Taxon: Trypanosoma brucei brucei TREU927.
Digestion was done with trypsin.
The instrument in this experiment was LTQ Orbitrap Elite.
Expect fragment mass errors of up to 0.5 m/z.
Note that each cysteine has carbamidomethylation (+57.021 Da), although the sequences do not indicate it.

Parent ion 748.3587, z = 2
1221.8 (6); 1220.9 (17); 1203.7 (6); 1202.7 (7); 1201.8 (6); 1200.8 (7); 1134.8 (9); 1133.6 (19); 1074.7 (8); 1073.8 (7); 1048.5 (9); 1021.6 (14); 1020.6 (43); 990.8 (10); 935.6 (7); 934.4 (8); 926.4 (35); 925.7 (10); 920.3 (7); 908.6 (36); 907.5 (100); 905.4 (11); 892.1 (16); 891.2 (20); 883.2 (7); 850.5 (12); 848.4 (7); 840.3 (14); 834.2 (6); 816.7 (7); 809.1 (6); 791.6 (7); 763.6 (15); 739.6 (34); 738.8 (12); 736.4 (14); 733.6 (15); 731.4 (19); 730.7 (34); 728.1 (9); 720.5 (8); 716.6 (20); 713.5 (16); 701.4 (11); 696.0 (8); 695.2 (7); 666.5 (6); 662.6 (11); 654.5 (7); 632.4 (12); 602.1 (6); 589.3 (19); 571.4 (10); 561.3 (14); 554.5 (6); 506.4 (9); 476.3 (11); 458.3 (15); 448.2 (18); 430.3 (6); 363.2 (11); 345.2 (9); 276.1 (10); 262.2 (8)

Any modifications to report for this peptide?
Yes, it carries oxidation on M1.

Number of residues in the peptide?
Residue count: 14.

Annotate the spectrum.
y2 262.2; b2 276.1; b3-H2O 345.2; b3 363.2; y4-H2O 430.3; y4 448.2; b4-H2O 458.3; b4 476.3; y5 561.3; b5-H2O 571.4; b5 589.3; y12-H2O^2 602.1; y6 632.4; b7 733.6; p-H2O^2 739.6; y7 763.6; y8 850.5; y9 907.5; y9 isotope 908.6; b9 935.6; y10 1020.6; y10 isotope 1021.6; b10 1048.5; y11 1133.6; y11 isotope 1134.8; y12-H2O 1202.7

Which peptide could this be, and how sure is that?
M(ox)QSLIGSMALGEDK
Confidence in the match: 0.99